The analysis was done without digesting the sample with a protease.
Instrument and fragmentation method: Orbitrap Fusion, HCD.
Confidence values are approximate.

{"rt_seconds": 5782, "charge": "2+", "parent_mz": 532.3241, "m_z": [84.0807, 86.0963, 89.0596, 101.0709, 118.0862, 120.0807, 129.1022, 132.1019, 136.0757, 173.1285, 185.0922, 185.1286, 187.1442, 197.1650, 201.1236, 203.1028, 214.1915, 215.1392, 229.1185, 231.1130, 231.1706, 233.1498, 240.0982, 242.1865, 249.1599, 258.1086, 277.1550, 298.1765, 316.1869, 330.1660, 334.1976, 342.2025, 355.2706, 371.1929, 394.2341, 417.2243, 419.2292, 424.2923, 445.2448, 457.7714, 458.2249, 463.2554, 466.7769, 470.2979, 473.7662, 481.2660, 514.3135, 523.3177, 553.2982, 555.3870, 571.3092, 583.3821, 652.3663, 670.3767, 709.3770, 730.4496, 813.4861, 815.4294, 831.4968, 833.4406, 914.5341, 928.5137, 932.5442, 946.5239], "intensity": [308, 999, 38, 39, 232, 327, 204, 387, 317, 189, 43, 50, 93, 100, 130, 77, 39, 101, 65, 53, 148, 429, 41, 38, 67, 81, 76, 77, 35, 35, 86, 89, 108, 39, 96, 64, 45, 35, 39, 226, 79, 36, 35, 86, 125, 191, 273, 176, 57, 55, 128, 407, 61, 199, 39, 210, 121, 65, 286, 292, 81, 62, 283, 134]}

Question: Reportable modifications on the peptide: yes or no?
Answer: No reportable modification.

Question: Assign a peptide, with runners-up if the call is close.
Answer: KIIDIFTTL (99%)

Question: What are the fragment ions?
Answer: 132.1019: y1 | 233.1498: y2 | 334.1976: y3 | 481.2660: y4 | 709.3770: y6 | 242.1865: b2 | 355.2706: b3 | 470.2979: b4 | 583.3821: b5 | 730.4496: b6 | 831.4968: b7 | 932.5442: b8 | 466.7769: b8++ | 215.1392: y2-H2O | 316.1869: y3-H2O | 463.2554: y4-H2O | 813.4861: b7-H2O | 914.5341: b8-H2O | 457.7714: b8-H2O++ | 214.1915: a2 | 555.3870: a5 | 523.3177: precursor-H2O++ | 185.0922: int. TT-H2O | 203.1028: int. TT | 229.1185: int. ID | 342.2025: int. IID | 84.0807: Imm-K-NH3 | 86.0963: Imm-L/I | 120.0807: Imm-F
Probable co-eluting peptide: TVEQIVYLV [z=2] - 118.0862: y1 | 201.1236: b2 | 231.1706: y2 | 330.1660: b3 | 394.2341: y3 | 458.2249: b4 | 571.3092: b5 | 670.3767: b6 | 833.4406: b7 | 946.5239: b8